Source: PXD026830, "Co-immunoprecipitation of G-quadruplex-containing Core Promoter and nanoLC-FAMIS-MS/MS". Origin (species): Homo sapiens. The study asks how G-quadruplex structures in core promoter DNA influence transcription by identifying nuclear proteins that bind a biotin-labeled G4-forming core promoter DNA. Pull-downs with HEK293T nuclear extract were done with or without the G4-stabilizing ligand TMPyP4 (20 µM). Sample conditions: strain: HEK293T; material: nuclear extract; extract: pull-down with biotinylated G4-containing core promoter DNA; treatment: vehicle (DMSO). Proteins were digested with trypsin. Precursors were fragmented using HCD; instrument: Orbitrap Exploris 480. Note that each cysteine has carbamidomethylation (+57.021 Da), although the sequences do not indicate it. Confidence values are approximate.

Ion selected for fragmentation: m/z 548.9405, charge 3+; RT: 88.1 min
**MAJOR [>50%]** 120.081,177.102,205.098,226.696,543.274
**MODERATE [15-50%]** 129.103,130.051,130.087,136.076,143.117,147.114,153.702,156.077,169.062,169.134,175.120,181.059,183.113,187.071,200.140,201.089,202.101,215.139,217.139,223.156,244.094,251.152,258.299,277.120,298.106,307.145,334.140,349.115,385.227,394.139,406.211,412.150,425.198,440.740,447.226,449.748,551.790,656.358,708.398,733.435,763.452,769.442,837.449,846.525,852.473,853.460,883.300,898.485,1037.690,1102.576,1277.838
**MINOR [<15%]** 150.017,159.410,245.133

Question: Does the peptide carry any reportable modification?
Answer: No reportable modification.

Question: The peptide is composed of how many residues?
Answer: The peptide is 14 residues long.

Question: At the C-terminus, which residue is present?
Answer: It is lysine (K).

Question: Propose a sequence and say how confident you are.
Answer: EGENIGFEIIHVCK
Estimated probability: 0.99

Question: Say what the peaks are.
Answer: 147.114: y1 +K | 307.145: y2 +C | 406.211: y3 +V | 543.274: y4 +H | 656.358: y5 +I | 769.442: y6 +I | 385.227: y6++ | 898.485: y7 +E | 449.748: y7++ | 1102.576: y9 +GF | 551.790: y9++ | 187.071: b2 +EG | 129.103: y1-H2O | 130.087: y1-NH3 | 440.740: y7-H2O++ | 169.062: b2-H2O | 298.106: b3-H2O | 412.150: b4-H2O | 334.140: internal-GFE | 447.226: internal-IGFE | 120.081: Imm-F

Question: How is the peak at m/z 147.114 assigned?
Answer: The peak at m/z 147.114 is the ion y1, which here means the last residue (K), charge 1+.